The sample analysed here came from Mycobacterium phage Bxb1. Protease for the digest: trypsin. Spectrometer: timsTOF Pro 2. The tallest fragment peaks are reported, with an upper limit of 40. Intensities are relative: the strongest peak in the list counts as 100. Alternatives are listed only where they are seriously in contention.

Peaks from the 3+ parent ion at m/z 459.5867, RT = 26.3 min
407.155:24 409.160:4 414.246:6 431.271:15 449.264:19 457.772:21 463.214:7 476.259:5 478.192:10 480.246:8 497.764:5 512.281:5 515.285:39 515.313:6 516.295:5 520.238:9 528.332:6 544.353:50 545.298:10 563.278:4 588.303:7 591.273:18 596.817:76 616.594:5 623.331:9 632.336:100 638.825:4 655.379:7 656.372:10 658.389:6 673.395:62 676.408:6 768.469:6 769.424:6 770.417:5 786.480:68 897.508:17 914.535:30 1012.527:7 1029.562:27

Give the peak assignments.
{"int. YDQ": 407.155, "y3-NH3": 414.246, "y3": 431.271, "y7++": 457.772, "b4": 463.214, "int. AYDQ": 478.192, "y8++": 515.285, "int. YDQL": 520.238, "y4": 544.353, "a5": 563.278, "y9-NH3++": 588.303, "b5": 591.273, "y9++": 596.817, "y10-H2O++": 623.331, "y10++": 632.336, "y5-H2O": 655.379, "y5-NH3": 656.372, "y5": 673.395, "y6-H2O": 768.469, "y6": 786.480, "y7-NH3": 897.508, "y7": 914.535, "y8-NH3": 1012.527, "y8": 1029.562}

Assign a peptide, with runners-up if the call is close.
LAYDQLELQRK
Match probability: 99%